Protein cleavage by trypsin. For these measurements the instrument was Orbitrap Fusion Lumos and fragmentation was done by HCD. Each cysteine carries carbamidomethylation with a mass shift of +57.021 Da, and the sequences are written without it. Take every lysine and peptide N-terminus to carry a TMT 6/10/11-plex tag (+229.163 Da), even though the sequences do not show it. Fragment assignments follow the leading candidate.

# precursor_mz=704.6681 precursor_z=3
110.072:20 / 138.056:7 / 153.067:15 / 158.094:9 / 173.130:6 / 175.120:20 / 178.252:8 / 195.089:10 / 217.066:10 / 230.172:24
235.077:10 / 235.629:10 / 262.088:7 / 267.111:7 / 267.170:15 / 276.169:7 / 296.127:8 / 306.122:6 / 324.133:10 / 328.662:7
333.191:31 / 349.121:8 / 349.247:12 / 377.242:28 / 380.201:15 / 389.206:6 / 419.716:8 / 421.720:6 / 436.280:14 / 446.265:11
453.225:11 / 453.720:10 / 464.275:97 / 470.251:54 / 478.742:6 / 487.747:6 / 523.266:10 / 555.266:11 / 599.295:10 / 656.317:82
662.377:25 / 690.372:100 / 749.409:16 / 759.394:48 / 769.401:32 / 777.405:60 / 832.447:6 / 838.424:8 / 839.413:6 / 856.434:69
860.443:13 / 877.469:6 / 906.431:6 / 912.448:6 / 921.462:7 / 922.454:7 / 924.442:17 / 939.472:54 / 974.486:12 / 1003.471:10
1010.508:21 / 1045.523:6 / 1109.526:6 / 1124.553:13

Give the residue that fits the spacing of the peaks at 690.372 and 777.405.
The step is 87.033; serine (S) has residue mass 87.032 and matches it.

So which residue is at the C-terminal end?
Arginine (R).

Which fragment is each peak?
175.12 [y1]; 276.17 [y2]; 333.19 [y3]; 470.25 [y4]; 235.63 [y4^2]; 599.30 [y5]; 656.32 [y6]; 328.66 [y6^2]; 769.40 [y7]; 856.43 [y8]; 1003.47 [y9]; 377.24 [b1]; 464.28 [b2]; 690.37 [b4]; 777.41 [b5]; 924.44 [b6]; 1109.53 [b8]; 158.09 [y1-NH3]; 453.23 [y4-NH3]; 838.42 [y8-H2O]; 839.41 [y8-NH3]; 419.72 [y8-H2O^2]; 939.47 [y9-CH4SO]; 1010.51 [y10-CH4SO]; 1124.55 [y11-CH4SO]; 446.27 [b2-H2O]; 759.39 [b5-H2O]; 860.44 [b6-CH4SO]; 906.43 [b6-H2O]; 974.49 [b7-CH4SO]; 1045.52 [b8-CH4SO]; 349.25 [a1]; 436.28 [a2]; 662.38 [a4]; 749.41 [a5]; 195.09 [internal-HG]; 217.07 [internal-SM[+15.9949]-H2O]; 235.08 [internal-SM[+15.9949]]; 262.09 [internal-M[+15.9949]N]; 267.11 [internal-EH]; 306.12 [internal-GEH-H2O]; 324.13 [internal-GEH]; 349.12 [internal-SM[+15.9949]N]; 110.07 [Imm-H]; 230.17 [intact tag]

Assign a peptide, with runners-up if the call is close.
FSPESM[+15.9949]NAM[+15.9949]SIGEHGTR
Estimated probability: 0.99

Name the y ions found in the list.
y1, y2, y3, y4, y5, y6, y7, y8 and y9.